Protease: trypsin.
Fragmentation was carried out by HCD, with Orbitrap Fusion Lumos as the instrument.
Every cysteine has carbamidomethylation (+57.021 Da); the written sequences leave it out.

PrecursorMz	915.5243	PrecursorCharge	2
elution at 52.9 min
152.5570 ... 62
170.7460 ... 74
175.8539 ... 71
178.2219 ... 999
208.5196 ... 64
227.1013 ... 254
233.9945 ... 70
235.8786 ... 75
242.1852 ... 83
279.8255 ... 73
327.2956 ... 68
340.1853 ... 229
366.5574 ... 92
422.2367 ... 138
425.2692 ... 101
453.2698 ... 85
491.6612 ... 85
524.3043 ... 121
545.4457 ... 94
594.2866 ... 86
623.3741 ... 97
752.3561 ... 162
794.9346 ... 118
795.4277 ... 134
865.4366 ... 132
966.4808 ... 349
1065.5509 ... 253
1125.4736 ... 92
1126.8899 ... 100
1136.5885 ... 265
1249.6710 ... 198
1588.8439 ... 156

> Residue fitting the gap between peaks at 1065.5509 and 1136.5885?
Delta = 71.0376; match: alanine (A) (residue mass 71.0371).

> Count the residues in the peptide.
It has 18 residues.

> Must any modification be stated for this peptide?
No modifications to list.

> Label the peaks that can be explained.
m/z 422.2367: y4
m/z 594.2866: y6
m/z 752.3561: y8
m/z 865.4366: y9
m/z 966.4808: y10
m/z 1065.5509: y11
m/z 1136.5885: y12
m/z 1249.6710: y13
m/z 1588.8439: y16
m/z 794.9346: y16(2+)
m/z 242.1852: b2
m/z 340.1853: internal PEI
m/z 453.2698: internal PEIL
m/z 524.3043: internal PEILA
m/z 623.3741: internal PEILAV

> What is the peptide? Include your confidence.
LKPEILAVTLSAGDFGAK - secure, 99%

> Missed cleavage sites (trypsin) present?
Zero missed sites.

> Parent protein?
UvrABC system protein A (uvrA, A0QYW4), residues 420 to 437.